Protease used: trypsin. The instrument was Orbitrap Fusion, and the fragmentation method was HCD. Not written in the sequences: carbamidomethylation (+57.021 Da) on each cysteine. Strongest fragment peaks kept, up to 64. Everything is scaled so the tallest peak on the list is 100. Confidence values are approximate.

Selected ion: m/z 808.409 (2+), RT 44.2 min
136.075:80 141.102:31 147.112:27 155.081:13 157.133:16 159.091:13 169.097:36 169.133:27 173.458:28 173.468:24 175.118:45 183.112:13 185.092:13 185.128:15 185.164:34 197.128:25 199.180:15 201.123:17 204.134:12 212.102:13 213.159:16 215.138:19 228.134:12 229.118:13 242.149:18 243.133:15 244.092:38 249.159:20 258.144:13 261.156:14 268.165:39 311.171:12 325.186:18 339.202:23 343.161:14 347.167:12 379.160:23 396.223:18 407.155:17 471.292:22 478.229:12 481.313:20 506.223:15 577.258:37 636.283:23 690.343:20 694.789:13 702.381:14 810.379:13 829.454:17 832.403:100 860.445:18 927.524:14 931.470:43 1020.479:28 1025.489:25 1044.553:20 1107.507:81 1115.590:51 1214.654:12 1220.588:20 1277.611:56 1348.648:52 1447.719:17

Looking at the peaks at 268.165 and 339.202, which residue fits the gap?
The difference is 71.037, which corresponds to alanine (A), residue mass 71.037.

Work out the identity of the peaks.
a(2)+ (141.102), b(2)+ (169.097), y(1)+ (175.118), int VAG (228.134), int AGI (242.149), int GIS (258.144), b(3)+ (268.165), int PVAG (325.186), b(4)+ (339.202), y(3)+ (347.167), b(5)+ (396.223), y(5)+ (577.258), y(6)+ (690.343), y(8)+ (860.445), y(9)+ (1020.479), y(10)+ (1107.507), y(11)+ (1220.588), y(12)+ (1277.611), y(13)+ (1348.648), y(14)+ (1447.719)

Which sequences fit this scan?
APVAGISCGLITEGDR, 0.99

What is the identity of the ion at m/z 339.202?
The peak at m/z 339.202 is the ion b(4)+, which here means the first 4 residues (APVA), charge 1+.

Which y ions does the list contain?
y1, y3, y5, y6, y8, y9, y10, y11, y12, y13 and y14.

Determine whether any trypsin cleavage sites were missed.
Missed sites: 0.

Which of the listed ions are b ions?
b2, b3, b4 and b5.